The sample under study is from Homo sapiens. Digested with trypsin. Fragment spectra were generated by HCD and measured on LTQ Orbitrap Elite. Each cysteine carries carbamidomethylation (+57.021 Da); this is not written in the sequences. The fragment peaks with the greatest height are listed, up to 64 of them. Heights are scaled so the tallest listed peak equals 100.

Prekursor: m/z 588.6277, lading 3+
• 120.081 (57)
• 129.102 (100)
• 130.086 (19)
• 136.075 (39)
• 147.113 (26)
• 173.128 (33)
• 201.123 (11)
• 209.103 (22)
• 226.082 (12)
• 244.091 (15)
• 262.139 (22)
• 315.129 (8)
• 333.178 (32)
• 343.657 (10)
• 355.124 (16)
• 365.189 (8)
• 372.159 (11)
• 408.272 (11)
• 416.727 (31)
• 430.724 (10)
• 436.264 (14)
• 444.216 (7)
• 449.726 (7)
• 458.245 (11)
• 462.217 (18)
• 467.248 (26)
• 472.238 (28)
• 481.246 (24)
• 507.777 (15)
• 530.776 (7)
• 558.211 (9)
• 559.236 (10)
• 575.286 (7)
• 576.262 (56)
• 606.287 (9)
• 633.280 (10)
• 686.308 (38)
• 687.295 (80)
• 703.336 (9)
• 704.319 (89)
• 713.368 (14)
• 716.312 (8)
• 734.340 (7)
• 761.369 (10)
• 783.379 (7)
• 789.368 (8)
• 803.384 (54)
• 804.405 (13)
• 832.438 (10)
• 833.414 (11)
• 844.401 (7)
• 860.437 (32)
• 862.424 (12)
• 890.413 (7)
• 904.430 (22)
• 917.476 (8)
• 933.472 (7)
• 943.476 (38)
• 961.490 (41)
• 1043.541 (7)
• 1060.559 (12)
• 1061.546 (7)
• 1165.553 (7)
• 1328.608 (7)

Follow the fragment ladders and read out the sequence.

For precursor m/z 588.6277 and charge 3+: neutral mass 1762.861 Da.

y series, read from the C-terminus, beginning at water plus a proton (19.018):
y1 147.113: +128.095 = K
y2 262.139: +115.026 = maybe D
y3 333.178: +71.039 = A
y4 462.217: +129.039 = E
y5 576.262: +114.045 = N
y6 704.319: +128.057 = Q
y7 803.384: +99.065 = V
y8 904.430: +101.046 = T
y? 1165.553: +261.123 = a gap, perhaps F + N
y? 1328.608: +163.055 = Y
Remainder from the last y ion to MH+: 435.26 = a stretch of undetermined residues

b series read N-terminus first; origin at a proton (1.007):
b? 436.264: +435.257 = a stretch of undetermined residues
b? 713.368: +277.104 = a gap, perhaps N + Y
b? 860.437: +147.069 = F
b? 961.490: +101.053 = T
b? 1060.559: +99.069 = V

b 713.368 plus y 1165.553 differs from the neutral mass plus two protons by 114.05 = maybe N, or G + G

Putting the steps together: [435.257]Y[114.05]FTVQNEA[115.026]K. This is not a full sequence.

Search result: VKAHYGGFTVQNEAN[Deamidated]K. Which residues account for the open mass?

The gap of 435.257 is VKAH, calculated 435.259.
The gap of 114.05 is GG, calculated 114.043.
The gap of 115.026 is N[Deamidated], calculated 115.027.
Its calculated mass is 1762.864 Da, and the precursor gives 1762.861.

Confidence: almost certain, 99%
Peak identities:
147.113: y1
262.139: y2
333.178: y3
462.217: y4
576.262: y5
704.319: y6
803.384: y7
904.430: y8
1165.553: y11
1328.608: y12
436.264: b4
713.368: b7
860.437: b8
430.724: b8^2+
961.490: b9
481.246: b9^2+
1060.559: b10
530.776: b10^2+
129.102: y1-H2O
130.086: y1-NH3
444.216: y4-H2O
559.236: y5-NH3
686.308: y6-H2O
687.295: y6-NH3
343.657: y6-H2O^2+
943.476: b9-H2O
472.238: b9-H2O^2+
1043.541: b10-NH3
408.272: a4
173.128: internal TV-CO
201.123: internal TV
209.103: internal AH
226.082: internal NE-H2O
244.091: internal NE
315.129: internal NEA
120.081: F immonium
136.075: Y immonium